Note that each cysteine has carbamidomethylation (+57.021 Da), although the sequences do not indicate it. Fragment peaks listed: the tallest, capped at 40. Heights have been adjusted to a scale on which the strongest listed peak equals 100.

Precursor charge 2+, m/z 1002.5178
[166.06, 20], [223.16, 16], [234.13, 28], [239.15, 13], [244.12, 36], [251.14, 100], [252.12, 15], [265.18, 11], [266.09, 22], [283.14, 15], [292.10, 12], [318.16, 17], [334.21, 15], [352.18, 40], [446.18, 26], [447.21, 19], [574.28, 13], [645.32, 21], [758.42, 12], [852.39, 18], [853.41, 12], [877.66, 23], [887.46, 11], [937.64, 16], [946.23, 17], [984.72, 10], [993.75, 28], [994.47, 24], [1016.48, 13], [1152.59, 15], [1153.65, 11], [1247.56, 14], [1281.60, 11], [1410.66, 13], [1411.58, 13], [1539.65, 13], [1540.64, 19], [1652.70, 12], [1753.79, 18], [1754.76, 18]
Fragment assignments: 283.14: y(2), 446.18: y(3), 574.28: y(4), 645.32: y(5), 758.42: y(6), 887.46: y(7), 1016.48: y(8), 1152.59: y(9), 1281.60: y(10), 1410.66: y(11), 1539.65: y(12), 1652.70: y(13), 1753.79: y(14), 877.66: y(14)++, 946.23: y(15)++, 251.14: b(2), 352.18: b(3), 852.39: b(7), 265.18: y(2)-H2O, 266.09: y(2)-NH3, 234.13: b(2)-NH3, 334.21: b(3)-H2O, 223.16: a(2), 993.75: precursor-H2O++, 994.47: precursor-NH3++, 853.41: b(7) iso1, 1153.65: y(9) iso1, 1411.58: y(11) iso1, 1754.76: y(14) iso1
Assignment: LHTLEEEK(+8)EELAQYQK(+8)
Match confidence: 0.99
Close rivals: nothing close
PTMs: a heavy SILAC label on K8 and a heavy SILAC label on K16
Cleavages seen: 14 of 15
Source protein: Structural maintenance of chromosomes protein 3 (SMC3, Q9UQE7)
Protein positions: 200-215
Observed mass: 2003.021 Da
Stretches of unproven order: Q15-K16

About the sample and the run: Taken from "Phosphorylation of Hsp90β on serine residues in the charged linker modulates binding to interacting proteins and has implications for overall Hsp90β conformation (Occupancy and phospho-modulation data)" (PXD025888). Sample from Homo sapiens. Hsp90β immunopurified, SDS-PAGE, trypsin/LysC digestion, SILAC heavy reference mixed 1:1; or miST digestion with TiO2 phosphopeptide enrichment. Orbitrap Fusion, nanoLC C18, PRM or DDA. Mass spectrometer used: Orbitrap Fusion. Low-resolution MS/MS; allow 0.5 m/z on fragment masses.